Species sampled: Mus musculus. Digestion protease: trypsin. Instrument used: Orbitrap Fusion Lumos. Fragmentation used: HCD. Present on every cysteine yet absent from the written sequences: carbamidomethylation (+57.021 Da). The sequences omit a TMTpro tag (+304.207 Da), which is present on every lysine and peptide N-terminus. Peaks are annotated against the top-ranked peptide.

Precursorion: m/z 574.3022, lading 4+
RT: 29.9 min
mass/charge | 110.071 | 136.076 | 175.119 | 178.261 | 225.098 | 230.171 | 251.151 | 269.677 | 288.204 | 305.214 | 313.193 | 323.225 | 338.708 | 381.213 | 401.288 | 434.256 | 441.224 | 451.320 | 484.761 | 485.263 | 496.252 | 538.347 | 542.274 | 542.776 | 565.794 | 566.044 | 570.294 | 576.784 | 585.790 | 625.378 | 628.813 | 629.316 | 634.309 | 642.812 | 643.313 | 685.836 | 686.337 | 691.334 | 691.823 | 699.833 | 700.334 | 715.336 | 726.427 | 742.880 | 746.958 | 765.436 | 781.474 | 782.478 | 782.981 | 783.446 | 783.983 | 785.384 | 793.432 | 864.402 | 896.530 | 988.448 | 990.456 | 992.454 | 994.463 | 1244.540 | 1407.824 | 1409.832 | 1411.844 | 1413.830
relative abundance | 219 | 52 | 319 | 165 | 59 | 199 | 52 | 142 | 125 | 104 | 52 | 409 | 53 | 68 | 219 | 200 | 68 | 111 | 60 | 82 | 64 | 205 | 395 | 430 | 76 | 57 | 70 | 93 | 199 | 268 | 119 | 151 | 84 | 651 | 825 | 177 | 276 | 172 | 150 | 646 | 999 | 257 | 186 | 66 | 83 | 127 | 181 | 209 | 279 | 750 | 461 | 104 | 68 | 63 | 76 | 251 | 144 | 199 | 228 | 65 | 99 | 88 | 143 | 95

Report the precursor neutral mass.
Taking the proton mass 1.00728 off the m/z and then multiplying by 4 gives 2293.180 Da.

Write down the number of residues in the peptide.
Its length is 18 residues.

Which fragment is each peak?
175.12 y1 +R
288.20 y2 +L
401.29 y3 +L
538.35 y4 +H
269.68 y4 2+
625.38 y5 +S
313.19 y5 2+
726.43 y6 +T
783.45 y7 +G
896.53 y8 +L
338.71 b4 2+
484.76 b6 2+ +YE
542.27 b7 2+ +D
585.79 b8 2+ +S
642.81 b9 2+ +N
699.83 b10 2+ +N
765.44 y7-H2O
576.78 b8-H2O 2+
110.07 imm. H
136.08 imm. Y
305.21 intact tag
542.78 b7 2+ M+1
643.31 b9 2+ M+1
700.33 b10 2+ M+1

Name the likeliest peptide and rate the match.
AGSRYEDSNNLGTSHLLR
ID confidence: 99%
Other candidates: none found

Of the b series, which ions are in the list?
b4, b6, b7, b8, b9 and b10.

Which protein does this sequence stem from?
Cytochrome b-c1 complex subunit 2, mitochondrial (Uqcrc2, Q9DB77), residues 67 to 84.

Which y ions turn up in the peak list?
y1, y2, y3, y4, y5, y6, y7 and y8.

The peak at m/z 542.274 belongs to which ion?
Identity of m/z 542.274: b7 2+ - the first 7 residues (AGSRYED), charge 2+.